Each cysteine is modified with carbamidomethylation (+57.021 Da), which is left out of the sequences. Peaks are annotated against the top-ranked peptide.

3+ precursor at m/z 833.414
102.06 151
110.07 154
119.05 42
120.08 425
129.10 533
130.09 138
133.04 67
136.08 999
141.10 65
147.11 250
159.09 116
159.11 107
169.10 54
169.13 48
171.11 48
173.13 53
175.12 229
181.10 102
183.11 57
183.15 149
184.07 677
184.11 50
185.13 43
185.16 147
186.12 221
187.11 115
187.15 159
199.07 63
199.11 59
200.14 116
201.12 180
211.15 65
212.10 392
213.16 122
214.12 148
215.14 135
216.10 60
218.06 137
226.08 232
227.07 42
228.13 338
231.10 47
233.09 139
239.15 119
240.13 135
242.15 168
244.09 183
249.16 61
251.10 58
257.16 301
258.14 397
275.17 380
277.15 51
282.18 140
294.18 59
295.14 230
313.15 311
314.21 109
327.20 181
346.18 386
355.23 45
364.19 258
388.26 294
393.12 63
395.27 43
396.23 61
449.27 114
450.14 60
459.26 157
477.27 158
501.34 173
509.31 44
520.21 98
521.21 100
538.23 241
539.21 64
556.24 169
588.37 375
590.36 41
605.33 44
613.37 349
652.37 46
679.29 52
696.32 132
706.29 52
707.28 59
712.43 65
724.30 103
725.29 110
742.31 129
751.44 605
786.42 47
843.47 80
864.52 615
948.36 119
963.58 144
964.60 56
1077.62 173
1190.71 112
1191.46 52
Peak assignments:
147.11 → y1
275.17 → y2
388.26 → y3
501.34 → y4
588.37 → y5
751.44 → y6
864.52 → y7
963.58 → y8
1077.62 → y9
1190.71 → y10
244.09 → b2
556.24 → b5
742.31 → b6
129.10 → y1-H2O
130.09 → y1-NH3
257.16 → y2-H2O
258.14 → y2-NH3
226.08 → b2-H2O
227.07 → b2-NH3
538.23 → b5-H2O
539.21 → b5-NH3
724.30 → b6-H2O
725.29 → b6-NH3
1191.46 → b10-H2O
102.06 → a1
216.10 → a2
313.15 → a3
159.11 → int SV-CO
169.10 → int SV-H2O
173.13 → int SL-CO
183.11 → int SL-H2O
184.11 → int NP-CO
185.16 → int VL-CO
186.12 → int NV-CO
187.11 → int SV
200.14 → int LN-CO
201.12 → int SL
212.10 → int NP
213.16 → int VL
214.12 → int NV
218.06 → int GC
228.13 → int LN
233.09 → int YS-H2O
242.15 → int IQ
249.16 → int LY-CO
251.10 → int YS
277.15 → int LY
314.21 → int SLI
327.20 → int VLN
346.18 → int LYS-H2O
355.23 → int LIQ
364.19 → int LYS
477.27 → int LYSL
133.04 → immonium C(cam)
136.08 → immonium Y
159.09 → immonium W
Likeliest peptide: ENPNTWGCYSVLNVLYSLIQK
Confidence: 99%
Molecular formula: C113H172N28O34S
Theoretical neutral mass: 2497.2311 Da
Bond coverage: 13 of 20
Species: Neurospora crassa
Order taken from the database: E1-N2, P3-T5, G7-V11

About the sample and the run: Taxon: Neurospora crassa. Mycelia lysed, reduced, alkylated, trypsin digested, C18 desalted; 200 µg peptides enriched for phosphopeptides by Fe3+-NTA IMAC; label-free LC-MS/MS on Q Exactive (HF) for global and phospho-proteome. Experimental condition: strain: FGSC 2489; genotype: wild type; medium: Vogel's salts, pre-grown on 2% sucrose; treatment: D-xylose; dose: 2 mM; time: 2 minute. Protein digestion was performed with trypsin.